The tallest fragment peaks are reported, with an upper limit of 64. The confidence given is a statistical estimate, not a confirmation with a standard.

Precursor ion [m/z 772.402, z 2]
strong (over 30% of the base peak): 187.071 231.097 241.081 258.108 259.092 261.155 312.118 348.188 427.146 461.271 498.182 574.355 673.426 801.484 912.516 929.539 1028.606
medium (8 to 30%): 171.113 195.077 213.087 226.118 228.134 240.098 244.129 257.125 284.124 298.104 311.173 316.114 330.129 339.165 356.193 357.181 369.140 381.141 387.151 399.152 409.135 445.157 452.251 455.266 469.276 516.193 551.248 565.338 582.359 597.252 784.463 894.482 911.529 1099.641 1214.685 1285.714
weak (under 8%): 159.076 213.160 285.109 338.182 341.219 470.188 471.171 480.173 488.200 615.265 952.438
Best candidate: EEADAVQQVLLSNK - confident, 99%
Modified residues: none | Theoretical neutral mass: 1542.7890 Da | Order not shown by the fragments: N13-K14
Marked peaks: 159.076 int. AD-CO; 171.113 int. AV; 187.071 int. AD; 213.160 int. VL; 228.134 int. VQ; 231.097 a2; 241.081 b2-H2O; 244.129 y2-NH3; 257.125 int. QQ; 258.108 int. ADA; 259.092 b2; 261.155 y2; 298.104 int. EAD-H2O; 312.118 b3-H2O; 316.114 int. EAD; 330.129 b3; 341.219 int. QVL; 348.188 y3; 356.193 int. VQQ; 387.151 int. EADA; 427.146 b4-H2O; 445.157 b4; 461.271 y4; 469.276 int. QQVL; 488.200 a5; 498.182 b5-H2O; 516.193 b5; 574.355 y5; 597.252 b6-H2O; 615.265 b6; 673.426 y6; 784.463 y7-NH3; 801.484 y7; 911.529 y8-H2O; 912.516 y8-NH3; 929.539 y8; 952.438 b9-H2O; 1028.606 y9; 1099.641 y10; 1214.685 y11; 1285.714 y12

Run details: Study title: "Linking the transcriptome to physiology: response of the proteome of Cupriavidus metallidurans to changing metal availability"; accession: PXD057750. Biological source: Cupriavidus metallidurans CH34. Proteins were cut into peptides with trypsin. MS/MS on Orbitrap Exploris 480, fragmentation by HCD.